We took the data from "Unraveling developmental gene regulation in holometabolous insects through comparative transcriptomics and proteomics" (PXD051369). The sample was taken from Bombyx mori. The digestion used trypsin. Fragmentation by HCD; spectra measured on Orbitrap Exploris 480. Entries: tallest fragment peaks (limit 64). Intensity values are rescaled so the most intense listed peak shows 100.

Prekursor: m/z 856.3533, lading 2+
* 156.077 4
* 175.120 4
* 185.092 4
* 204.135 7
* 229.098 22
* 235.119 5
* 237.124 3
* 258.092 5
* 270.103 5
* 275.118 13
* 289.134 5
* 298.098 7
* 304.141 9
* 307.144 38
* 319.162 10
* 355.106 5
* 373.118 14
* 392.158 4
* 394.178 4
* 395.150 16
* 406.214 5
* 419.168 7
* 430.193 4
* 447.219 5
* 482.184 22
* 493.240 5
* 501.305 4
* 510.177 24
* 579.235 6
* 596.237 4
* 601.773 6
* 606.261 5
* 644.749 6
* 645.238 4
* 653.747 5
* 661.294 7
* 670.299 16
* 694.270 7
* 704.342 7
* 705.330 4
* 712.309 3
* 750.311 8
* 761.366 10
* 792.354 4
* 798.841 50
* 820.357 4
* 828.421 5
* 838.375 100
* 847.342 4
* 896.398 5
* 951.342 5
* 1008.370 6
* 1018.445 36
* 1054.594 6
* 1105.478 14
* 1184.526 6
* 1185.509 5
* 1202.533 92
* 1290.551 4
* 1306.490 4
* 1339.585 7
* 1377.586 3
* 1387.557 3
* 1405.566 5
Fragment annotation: {"307.144": "y2 +C(+57.02)K", "406.214": "y3 +V", "493.240": "y4 +S", "704.342": "y6 +PN", "761.366": "y7 +G", "1018.445": "y9 +PC(+57.02)", "1105.478": "y10 +S", "1202.533": "y11 +P", "601.773": "y11^2", "1339.585": "y12 +H", "670.299": "y12^2", "750.311": "y13^2 +C(+57.02)", "798.841": "y14^2 +P", "373.118": "b3 +DPC(+57.02)", "510.177": "b4 +H", "694.270": "b6 +PS", "951.342": "b8 +PC(+57.02)", "1008.370": "b9 +G", "1306.490": "b12 +PNS", "653.747": "b12^2", "1405.566": "b13 +V", "289.134": "y2-H2O", "1184.526": "y11-H2O", "1185.509": "y11-NH3", "661.294": "y12-H2O^2", "355.106": "b3-H2O", "644.749": "b12-H2O^2", "645.238": "b12-NH3^2", "1387.557": "b13-H2O", "185.092": "a2", "482.184": "a4", "847.342": "prec-H2O^2", "235.119": "int(HP)", "258.092": "int(PC(+57.02))", "270.103": "int(C(+57.02)H-CO)", "298.098": "int(C(+57.02)H)", "395.150": "int(PC(+57.02)H)", "579.235": "int(PC(+57.02)HPS)"}
Top candidate: DPC(+57.02)HPSPC(+57.02)GPNSVC(+57.02)K
Confidence in the match: 99%
Chemical formula: C68H106N22O24S3 | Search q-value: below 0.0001 | From protein: Dumpy (692894, A0A8R2QU45) | Species: Bombyx mori | Precursor neutral mass: 1710.692 Da | Residues the ladder does not order: P7-C8, P10-N11, C14-K15